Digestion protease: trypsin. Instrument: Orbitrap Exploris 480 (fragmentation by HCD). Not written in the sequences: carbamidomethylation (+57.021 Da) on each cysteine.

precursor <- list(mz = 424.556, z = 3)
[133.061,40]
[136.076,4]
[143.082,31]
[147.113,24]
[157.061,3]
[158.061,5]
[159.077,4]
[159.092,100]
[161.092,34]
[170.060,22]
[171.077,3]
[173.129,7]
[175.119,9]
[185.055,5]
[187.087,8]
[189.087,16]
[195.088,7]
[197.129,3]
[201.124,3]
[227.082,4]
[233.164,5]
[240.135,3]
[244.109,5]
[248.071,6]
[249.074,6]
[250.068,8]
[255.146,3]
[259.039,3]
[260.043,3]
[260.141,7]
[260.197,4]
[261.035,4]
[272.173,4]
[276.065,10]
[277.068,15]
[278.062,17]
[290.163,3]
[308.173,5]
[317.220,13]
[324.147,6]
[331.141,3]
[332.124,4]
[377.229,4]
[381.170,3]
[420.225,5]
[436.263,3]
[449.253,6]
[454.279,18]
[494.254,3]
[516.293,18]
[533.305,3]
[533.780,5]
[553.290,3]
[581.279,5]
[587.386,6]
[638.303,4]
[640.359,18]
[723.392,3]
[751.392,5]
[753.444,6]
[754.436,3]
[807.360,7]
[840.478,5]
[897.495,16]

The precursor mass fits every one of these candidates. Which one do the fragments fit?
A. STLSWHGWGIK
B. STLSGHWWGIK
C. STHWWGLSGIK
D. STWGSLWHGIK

Option D, STWGSLWHGIK. Matched b and y ions by option: 4 for A, 4 for B, 4 for C and 11 for D.

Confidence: 99%
Interpreted peaks: {"imm(W)": 159.092, "a2": 161.092, "y1": 147.113, "y4": 454.279, "y5": 640.359, "b2": 189.087, "y8": 897.495, "y3": 317.220, "internal HG": 195.088, "internal SL-CO": 173.129, "y6": 753.444, "y8²⁺": 449.253, "internal WH": 324.147, "y9-NH3²⁺": 533.780, "internal HGI": 308.173, "y7": 840.478, "internal WG": 244.109, "y6²⁺": 377.229, "y2": 260.197, "internal LWHG": 494.254, "internal WGS": 331.141, "internal WHG": 381.170, "b2-H2O": 171.077, "internal SL": 201.124}